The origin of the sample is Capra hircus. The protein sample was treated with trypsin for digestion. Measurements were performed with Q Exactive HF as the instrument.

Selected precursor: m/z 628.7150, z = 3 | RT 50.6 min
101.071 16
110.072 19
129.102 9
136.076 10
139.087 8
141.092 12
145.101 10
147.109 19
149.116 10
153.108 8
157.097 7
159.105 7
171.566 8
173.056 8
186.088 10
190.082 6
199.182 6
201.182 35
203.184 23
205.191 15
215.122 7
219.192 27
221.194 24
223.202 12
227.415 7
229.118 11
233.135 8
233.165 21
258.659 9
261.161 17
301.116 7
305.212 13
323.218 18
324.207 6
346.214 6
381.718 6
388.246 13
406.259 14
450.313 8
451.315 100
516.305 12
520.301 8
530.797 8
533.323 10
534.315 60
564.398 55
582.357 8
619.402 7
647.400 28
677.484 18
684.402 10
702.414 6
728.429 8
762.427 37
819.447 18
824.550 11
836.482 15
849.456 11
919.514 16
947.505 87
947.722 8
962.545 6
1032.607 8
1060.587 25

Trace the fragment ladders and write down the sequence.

Since the precursor at m/z 628.7150 has charge 3+, its neutral mass is 1883.123 Da.

The y ladder begins at 19.018 (water plus a proton) and is read from the C-terminus:
y1 451.315: +432.297 = K(+304.21)
y2 564.398: +113.083 = L/I
y3 677.484: +113.086 = L/I
y4 824.550: +147.066 = F
Remaining mass between the last y ion and MH+: 1059.58 = an unread stretch

b ions, from the N-terminus, starting at a proton (1.007):
b1 406.259: +405.252 = T with the terminal +304.21
b2 534.315: +128.056 = Q
b3 647.400: +113.085 = L/I
b4 762.427: +115.027 = D
b5 819.447: +57.020 = G
b6 947.505: +128.058 = Q
b7 1060.587: +113.082 = L/I

It matches [+304.2054]-TQIDGQLFLIK[+304.2054], which is 1883.134 Da by calculation. The mass differences alone cannot distinguish L from I.

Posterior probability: 0.99
Explained peaks:
- y_1, 451.315
- b_6, 947.505
- b_2, 534.315
- y_2, 564.398
- b_4, 762.427
- b_3, 647.400
- b_7, 1060.587
- LF-CO internal, 233.165
- b_5, 819.447
- y_3, 677.484
- LF internal, 261.161
- immonium Q, 101.071
- a_6, 919.514
- b_1, 406.259
- tag ion, 305.212
- b_2-H2O, 516.305
- ID internal, 229.118
- y_4, 824.550
- GQ internal, 186.088
- DG internal, 173.056
- a_3, 619.402